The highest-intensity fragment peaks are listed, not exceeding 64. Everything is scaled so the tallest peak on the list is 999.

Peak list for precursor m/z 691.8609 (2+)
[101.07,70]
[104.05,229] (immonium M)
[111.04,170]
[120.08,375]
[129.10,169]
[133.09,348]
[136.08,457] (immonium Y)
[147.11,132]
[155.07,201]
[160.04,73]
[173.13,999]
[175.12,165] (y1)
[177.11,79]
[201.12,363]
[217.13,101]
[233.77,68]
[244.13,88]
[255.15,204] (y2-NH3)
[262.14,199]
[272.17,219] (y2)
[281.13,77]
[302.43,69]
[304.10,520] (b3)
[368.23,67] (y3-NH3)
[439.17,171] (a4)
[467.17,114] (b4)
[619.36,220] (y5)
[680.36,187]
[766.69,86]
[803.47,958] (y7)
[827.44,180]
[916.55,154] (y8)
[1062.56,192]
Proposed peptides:
1. MGDYIIAYALPR (0.99)
Monoisotopic mass: 1381.7064 Da | Precursor error: +0.6 ppm | Matched intensity: 45% | Backbone bonds with an ion: 6 of 11 | Observed mass: 1381.707 Da | Residues the ladder does not order: M1-D3, I6-A7, Y8-L10

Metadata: Protease for the digest: trypsin. Recorded on Orbitrap Fusion. Fragment m/z values are singly charged equivalents where a charge could be assigned, and as recorded otherwise.